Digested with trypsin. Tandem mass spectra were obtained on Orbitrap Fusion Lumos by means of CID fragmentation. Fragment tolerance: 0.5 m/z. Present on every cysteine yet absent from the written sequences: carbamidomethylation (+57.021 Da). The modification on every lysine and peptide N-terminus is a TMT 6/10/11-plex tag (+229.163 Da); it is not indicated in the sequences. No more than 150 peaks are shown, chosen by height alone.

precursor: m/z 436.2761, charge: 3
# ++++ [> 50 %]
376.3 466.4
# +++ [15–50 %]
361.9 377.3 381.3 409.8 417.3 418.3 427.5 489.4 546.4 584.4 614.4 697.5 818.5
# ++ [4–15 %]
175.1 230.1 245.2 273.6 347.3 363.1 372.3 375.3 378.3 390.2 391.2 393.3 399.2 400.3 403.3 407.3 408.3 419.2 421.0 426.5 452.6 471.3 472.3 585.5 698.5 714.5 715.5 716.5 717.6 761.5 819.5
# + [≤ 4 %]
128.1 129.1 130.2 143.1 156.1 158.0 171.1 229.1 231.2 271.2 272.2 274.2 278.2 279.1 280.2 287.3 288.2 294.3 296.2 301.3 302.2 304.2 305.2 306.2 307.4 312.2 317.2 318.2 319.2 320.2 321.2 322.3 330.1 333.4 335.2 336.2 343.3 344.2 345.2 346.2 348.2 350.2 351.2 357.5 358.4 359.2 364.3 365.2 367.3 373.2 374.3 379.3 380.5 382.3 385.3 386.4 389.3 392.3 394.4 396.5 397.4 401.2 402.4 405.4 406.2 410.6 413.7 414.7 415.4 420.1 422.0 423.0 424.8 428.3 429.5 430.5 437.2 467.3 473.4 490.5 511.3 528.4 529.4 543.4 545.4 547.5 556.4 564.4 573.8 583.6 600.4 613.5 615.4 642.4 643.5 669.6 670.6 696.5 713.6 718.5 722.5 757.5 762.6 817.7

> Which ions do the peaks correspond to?
376.3 -> y1; 489.4 -> y2; 245.2 -> y2++; 546.4 -> y3; 347.3 -> y4++; 343.3 -> b1; 543.4 -> b3; 614.4 -> b4; 761.5 -> b5; 381.3 -> b5++; 818.5 -> b6; 409.8 -> b6++; 466.4 -> b7++; 471.3 -> y2-H2O; 377.3 -> y1 isotope; 490.5 -> y2 isotope; 547.5 -> y3 isotope; 615.4 -> b4 isotope; 762.6 -> b5 isotope; 819.5 -> b6 isotope

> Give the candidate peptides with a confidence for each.
LAEAFGIK [0.99]

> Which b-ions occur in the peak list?
b1, b3, b4, b5, b6 and b7.

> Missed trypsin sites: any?
None.

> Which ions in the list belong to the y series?
y1, y2, y3 and y4.

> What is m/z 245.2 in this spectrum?
The peak at m/z 245.2 belongs to y2++, i.e. the last 2 residues (IK), charge 2+.